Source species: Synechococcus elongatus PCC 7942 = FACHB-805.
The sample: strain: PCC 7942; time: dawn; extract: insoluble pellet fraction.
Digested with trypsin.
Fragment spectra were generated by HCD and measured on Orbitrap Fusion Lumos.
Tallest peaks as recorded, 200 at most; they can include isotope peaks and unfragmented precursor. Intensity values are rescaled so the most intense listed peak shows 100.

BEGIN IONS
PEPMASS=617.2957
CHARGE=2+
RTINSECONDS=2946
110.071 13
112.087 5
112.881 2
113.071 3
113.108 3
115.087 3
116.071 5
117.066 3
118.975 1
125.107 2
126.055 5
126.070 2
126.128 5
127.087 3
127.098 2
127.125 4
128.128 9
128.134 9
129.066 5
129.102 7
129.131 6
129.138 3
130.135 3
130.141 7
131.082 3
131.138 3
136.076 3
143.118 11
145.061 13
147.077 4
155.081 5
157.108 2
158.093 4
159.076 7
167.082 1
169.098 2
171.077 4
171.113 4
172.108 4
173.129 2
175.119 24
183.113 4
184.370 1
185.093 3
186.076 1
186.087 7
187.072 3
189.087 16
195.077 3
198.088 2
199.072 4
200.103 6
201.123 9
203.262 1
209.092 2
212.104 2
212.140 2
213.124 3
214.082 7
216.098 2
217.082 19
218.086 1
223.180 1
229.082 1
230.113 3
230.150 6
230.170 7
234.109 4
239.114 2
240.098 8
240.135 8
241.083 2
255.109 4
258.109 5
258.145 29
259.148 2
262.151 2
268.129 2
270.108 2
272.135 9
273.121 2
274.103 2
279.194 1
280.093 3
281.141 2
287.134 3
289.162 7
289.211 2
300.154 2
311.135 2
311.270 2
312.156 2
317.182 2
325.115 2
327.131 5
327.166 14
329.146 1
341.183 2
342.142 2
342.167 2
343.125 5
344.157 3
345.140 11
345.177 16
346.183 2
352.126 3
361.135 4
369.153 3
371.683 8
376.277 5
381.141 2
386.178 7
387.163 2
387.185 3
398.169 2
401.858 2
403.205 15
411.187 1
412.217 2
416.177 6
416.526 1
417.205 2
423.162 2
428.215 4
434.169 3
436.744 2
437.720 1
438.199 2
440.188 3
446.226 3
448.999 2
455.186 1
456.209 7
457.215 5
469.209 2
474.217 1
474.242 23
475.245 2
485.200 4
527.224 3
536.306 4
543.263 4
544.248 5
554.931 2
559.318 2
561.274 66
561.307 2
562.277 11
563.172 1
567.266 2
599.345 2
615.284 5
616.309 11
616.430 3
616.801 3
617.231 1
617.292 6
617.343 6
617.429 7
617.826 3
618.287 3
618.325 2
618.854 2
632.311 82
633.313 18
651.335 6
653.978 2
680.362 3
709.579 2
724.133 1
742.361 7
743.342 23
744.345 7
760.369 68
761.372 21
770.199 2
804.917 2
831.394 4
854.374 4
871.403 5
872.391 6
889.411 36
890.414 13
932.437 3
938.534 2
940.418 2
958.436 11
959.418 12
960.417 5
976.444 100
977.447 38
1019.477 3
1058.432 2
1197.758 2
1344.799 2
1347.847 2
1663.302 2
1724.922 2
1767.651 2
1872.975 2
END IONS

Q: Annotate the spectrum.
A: 175.119 [y1 +R]; 289.162 [y2 +N]; 403.205 [y3 +N]; 474.242 [y4 +A]; 561.274 [y5 +S]; 632.311 [y6 +A]; 889.411 [y8 +EQ]; 976.444 [y9 +S]; 145.061 [b2 +SG]; 258.145 [b3 +I]; 345.177 [b4 +S]; 474.217 [b5 +E]; 157.108 [y1-H2O]; 158.093 [y1-NH3]; 272.135 [y2-NH3]; 386.178 [y3-NH3]; 543.263 [y5-H2O]; 544.248 [y5-NH3]; 615.284 [y6-NH3]; 371.683 [y7-H2O^2]; 871.403 [y8-H2O]; 872.391 [y8-NH3]; 958.436 [y9-H2O]; 959.418 [y9-NH3]; 240.135 [b3-H2O]; 327.166 [b4-H2O]; 456.209 [b5-H2O]; 117.066 [a2]; 230.150 [a3]; 317.182 [a4]; 446.226 [a5]; 617.292 [p^2]; 131.082 [internal AS-CO]; 143.118 [internal GI-CO]; 159.076 [internal AS]; 171.113 [internal GI]; 172.108 [internal QA-CO]; 173.129 [internal IS-CO]; 183.113 [internal IS-H2O]; 186.087 [internal AN]; 189.087 [internal SE-CO]; 199.072 [internal SE-H2O]; 200.103 [internal QA]; 201.123 [internal IS]; 212.104 [internal ASA-H2O]; 217.082 [internal SE]; 230.113 [internal ASA]; 240.098 [internal EQ-H2O]; 255.109 [internal SAN-H2O]; 258.109 [internal EQ]; 273.121 [internal SAN]; 287.134 [internal QAS]; 311.135 [internal EQA-H2O]; 327.131 [internal SEQ-H2O]; 329.146 [internal EQA]; 344.157 [internal ASAN]; 345.140 [internal SEQ]; 387.163 [internal SANN]; 387.185 [internal GISE]; 416.177 [internal SEQA]; 112.087 [immonium R-NH3]; 126.128 [tag reporter]; 127.125 [tag reporter]; 128.128 [tag reporter]; 128.134 [tag reporter]; 129.131 [tag reporter]; 129.138 [tag reporter]; 130.135 [tag reporter]; 130.141 [tag reporter]; 131.138 [tag reporter]; 218.086 [internal SE+i]; 259.148 [b3+i]; 346.183 [b4+i]; 475.245 [y4+i]; 562.277 [y5+i]; 633.313 [y6+i]; 890.414 [y8+i]; 960.417 [y9-NH3+i]; 977.447 [y9+i]

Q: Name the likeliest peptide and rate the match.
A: SGISEQASANNR
Probability correct: 0.99
Other possibilities: none found

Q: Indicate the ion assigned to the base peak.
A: Ion y9 is the peak at m/z 976.444: the last 9 residues (SEQASANNR), charge 1+.

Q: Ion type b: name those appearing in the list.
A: b2, b3, b4 and b5.

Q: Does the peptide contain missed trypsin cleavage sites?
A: None were missed.